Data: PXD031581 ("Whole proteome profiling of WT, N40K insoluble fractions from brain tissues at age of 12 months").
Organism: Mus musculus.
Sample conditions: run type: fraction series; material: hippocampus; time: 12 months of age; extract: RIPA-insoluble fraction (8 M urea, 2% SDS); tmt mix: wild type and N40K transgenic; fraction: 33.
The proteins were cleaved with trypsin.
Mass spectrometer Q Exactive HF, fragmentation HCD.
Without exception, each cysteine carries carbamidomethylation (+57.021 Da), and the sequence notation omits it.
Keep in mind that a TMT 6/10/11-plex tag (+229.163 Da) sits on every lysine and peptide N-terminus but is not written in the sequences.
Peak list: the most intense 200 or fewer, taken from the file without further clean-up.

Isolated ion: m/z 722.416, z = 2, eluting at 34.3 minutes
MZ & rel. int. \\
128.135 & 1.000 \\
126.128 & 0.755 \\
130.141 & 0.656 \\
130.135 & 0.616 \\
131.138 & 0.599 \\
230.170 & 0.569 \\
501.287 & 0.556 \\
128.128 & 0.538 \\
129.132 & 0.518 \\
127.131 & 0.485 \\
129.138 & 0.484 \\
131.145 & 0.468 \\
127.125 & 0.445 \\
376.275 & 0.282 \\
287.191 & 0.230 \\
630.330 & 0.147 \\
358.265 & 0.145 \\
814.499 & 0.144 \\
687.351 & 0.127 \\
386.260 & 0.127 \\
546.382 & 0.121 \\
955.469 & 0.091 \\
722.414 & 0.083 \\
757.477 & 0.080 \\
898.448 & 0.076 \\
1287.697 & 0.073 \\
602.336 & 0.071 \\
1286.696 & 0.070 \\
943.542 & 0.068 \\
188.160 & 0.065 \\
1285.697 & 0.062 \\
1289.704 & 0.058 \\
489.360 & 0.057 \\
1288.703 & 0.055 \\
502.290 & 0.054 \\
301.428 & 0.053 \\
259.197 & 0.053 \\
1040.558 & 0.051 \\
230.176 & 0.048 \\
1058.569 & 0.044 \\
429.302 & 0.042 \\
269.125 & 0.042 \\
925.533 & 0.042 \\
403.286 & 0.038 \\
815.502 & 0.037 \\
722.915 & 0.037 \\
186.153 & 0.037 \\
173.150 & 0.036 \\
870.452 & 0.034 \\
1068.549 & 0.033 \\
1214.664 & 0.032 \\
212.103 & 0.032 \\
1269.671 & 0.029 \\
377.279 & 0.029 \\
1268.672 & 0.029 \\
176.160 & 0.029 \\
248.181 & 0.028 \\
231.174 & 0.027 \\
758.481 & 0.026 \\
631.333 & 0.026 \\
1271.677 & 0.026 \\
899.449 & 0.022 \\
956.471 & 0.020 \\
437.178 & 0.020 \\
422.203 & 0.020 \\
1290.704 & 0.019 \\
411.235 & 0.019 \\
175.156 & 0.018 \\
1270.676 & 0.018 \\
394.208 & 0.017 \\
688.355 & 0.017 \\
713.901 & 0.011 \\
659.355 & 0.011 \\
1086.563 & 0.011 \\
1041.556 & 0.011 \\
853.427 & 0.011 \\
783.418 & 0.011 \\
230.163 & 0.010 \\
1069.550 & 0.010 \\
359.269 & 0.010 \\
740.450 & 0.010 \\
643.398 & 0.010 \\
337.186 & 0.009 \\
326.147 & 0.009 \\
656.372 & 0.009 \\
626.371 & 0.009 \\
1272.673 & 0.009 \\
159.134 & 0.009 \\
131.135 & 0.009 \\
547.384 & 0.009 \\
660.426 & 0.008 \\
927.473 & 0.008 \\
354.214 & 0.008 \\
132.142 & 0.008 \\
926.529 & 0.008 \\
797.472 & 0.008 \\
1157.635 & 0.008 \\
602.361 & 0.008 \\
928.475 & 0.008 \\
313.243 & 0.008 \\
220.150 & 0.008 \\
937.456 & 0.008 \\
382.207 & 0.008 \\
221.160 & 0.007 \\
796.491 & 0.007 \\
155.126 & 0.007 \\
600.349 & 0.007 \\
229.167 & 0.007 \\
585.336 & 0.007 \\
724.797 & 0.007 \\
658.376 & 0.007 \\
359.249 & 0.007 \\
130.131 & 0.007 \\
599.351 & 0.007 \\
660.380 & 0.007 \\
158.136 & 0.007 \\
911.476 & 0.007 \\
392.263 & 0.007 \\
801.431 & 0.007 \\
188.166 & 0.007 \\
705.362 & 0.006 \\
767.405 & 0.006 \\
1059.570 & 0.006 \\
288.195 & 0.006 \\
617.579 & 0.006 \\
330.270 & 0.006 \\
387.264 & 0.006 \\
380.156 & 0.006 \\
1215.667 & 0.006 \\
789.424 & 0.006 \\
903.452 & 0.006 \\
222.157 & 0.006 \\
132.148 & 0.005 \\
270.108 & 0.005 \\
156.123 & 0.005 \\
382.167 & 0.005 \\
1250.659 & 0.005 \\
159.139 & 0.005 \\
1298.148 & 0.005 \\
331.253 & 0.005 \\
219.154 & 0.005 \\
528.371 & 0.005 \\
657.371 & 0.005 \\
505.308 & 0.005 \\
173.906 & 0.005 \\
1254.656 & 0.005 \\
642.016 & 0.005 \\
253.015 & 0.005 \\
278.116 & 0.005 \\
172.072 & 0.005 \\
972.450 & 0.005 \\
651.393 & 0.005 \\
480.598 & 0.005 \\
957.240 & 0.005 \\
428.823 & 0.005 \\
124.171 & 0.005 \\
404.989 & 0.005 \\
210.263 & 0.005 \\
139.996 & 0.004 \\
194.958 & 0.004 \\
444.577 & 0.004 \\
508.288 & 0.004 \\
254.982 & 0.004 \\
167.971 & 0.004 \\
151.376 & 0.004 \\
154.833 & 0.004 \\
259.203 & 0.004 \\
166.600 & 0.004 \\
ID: GVDEGPNGLK, 99%
Modified residues: only the fixed ones
Molecular formula: C57[13C]8H108N14[15N]2O20
Calculated mass: 1442.8135 Da
Intensity explained: 88%
Cleavages seen: 9 of 9
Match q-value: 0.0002
Taxon: Mus musculus
Order not shown by the fragments: none
Peaks accounted for: 128.14 reporter, 126.13 reporter, 130.14 reporter, 130.14 reporter, 131.14 reporter, 230.17 cleaved tag, 501.29 b(3), 128.13 reporter, 129.13 reporter, 127.13 reporter, 129.14 reporter, 131.15 reporter, 127.13 reporter, 376.28 y(1), 287.19 b(1), 630.33 b(4), 358.27 a(2), 814.50 y(6), 687.35 b(5), 386.26 b(2), 546.38 y(3), 955.47 b(8), 722.41 precursor^2+, 757.48 y(5), 898.45 b(7), 602.34 a(4), 943.54 y(7), 489.36 y(2), 502.29 b(3) isotope, 259.20 a(1), 1040.56 y(8)-H2O, 1058.57 y(8), 269.13 internal GPN, 925.53 y(7)-H2O, 815.50 y(6) isotope, 722.92 precursor^2+ isotope, 870.45 a(7), 1068.55 b(9), 212.10 internal PN, 377.28 y(1) isotope, 231.17 cleaved tag isotope, 758.48 y(5) isotope, 631.33 b(4) isotope, 899.45 b(7) isotope, 956.47 b(8) isotope, 688.36 b(5) isotope, 713.90 precursor-NH3^2+, 659.36 a(5), 1041.56 y(8)-H2O isotope, 1069.55 b(9) isotope, 359.27 a(2) isotope, 740.45 y(5)-NH3, 643.40 y(4)-NH3, 326.15 internal GPNG, 131.14 reporter, 547.38 y(3) isotope, 660.43 y(4), 927.47 a(8), 132.14 reporter isotope, 926.53 y(7)-H2O isotope, 797.47 y(6)-NH3, 1157.64 y(9), 928.48 a(8) isotope, 937.46 b(8)-H2O, 382.21 internal PNGL, 359.25 y(1)-NH3, 130.13 reporter, 1059.57 y(8) isotope, 288.20 b(1) isotope, 387.26 b(2) isotope, 132.15 reporter isotope, 528.37 y(3)-H2O, 172.07 internal NG